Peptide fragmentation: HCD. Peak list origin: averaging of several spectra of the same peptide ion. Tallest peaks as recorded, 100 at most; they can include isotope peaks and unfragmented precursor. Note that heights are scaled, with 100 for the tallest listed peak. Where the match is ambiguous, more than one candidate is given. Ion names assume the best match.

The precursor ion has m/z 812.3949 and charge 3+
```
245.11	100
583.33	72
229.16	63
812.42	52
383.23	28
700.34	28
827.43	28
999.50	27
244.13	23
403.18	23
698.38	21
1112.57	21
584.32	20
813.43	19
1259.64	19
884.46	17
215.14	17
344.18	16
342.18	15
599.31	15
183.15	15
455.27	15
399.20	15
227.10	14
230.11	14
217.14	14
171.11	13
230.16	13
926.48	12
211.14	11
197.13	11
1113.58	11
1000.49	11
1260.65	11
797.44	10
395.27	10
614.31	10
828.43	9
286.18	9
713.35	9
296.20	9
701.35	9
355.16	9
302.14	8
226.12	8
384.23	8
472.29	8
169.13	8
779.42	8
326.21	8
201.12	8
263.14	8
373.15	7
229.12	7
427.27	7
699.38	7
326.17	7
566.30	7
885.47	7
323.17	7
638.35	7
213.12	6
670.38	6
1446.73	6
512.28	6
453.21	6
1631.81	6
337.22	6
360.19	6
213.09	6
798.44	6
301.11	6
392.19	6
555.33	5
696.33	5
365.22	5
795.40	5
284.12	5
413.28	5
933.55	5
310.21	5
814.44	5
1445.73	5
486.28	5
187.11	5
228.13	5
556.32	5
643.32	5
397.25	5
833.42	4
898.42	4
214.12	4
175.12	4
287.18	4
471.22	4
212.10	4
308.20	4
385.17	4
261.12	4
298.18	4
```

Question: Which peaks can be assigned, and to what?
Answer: 399.20 is y3, 512.28 is y4, 643.32 is y5, 700.34 is y6, 884.46 is y8, 999.50 is y9, 1112.57 is y10, 1259.64 is y11, 1445.73 is y12, 1631.81 is y14, 171.11 is b2, 228.13 is b3, 471.22 is b5, 244.13 is y2-18, 245.11 is y2-17, 453.21 is b5-18, 566.30 is b6-18, 301.11 is int GDQ, 373.15 is int GEW, 701.35 is y6 iso1, 885.47 is y8 iso1, 1000.49 is y9 iso1, 1113.58 is y10 iso1, 1260.65 is y11 iso1, 1446.73 is y12 iso1

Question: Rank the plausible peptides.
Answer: GLGDQLGYGEWFLDALGMLHDK
ID confidence: confident, 99%

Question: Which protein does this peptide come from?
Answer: Flavodoxin 2 (fldB, P0ABY4), residues 86 to 107.

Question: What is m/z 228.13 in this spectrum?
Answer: The ion at m/z 228.13 is b3, corresponding to the first 3 residues (GLG), charge 1+.

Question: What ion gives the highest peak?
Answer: The peak at m/z 245.11 comes from y2-17, that is, the last 2 residues (DK), charge 1+ after loss of ammonia.